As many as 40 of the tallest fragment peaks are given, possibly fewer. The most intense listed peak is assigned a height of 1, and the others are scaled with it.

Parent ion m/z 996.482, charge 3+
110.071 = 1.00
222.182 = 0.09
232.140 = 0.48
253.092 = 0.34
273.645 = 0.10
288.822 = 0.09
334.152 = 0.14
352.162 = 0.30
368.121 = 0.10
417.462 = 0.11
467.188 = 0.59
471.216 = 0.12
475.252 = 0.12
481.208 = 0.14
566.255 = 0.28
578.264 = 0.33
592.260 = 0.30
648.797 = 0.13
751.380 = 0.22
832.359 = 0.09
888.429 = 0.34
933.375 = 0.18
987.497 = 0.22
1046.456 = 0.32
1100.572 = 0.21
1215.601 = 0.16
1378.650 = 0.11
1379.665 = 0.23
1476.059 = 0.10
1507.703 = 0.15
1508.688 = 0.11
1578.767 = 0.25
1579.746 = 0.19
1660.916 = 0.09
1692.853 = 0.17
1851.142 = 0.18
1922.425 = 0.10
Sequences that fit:
  DVHDVHDDLHLLAEYDIVHFEKDGR (prob. 0.99)
Formula: C132H195N37O43; Calculated mass: 2986.4209 Da; Cleavages seen: 16 of 24; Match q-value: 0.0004; Measured neutral mass: 2986.424 Da
Peak annotations: 232.140 [y2], 751.380 [y6], 888.429 [y7], 987.497 [y8], 1100.572 [y9], 1215.601 [y10], 1378.650 [y11], 1507.703 [y12], 1578.767 [y13], 352.162 [b3], 467.188 [b4], 566.255 [b5], 933.375 [b8], 1046.456 [b9], 592.260 [b10^2], 648.797 [b11^2], 334.152 [b3-H2O], 253.092 [HD internal], 368.121 [HDD internal], 110.071 [imm H]

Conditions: Source species: Haloferax volcanii. Experimental condition: material: cytoplasmic extract, nickel affinity eluate; extract: His6-tag co-affinity isolation, tryptic digest. Proteolysis: trypsin. Acquired on LTQ Orbitrap Velos with HCD.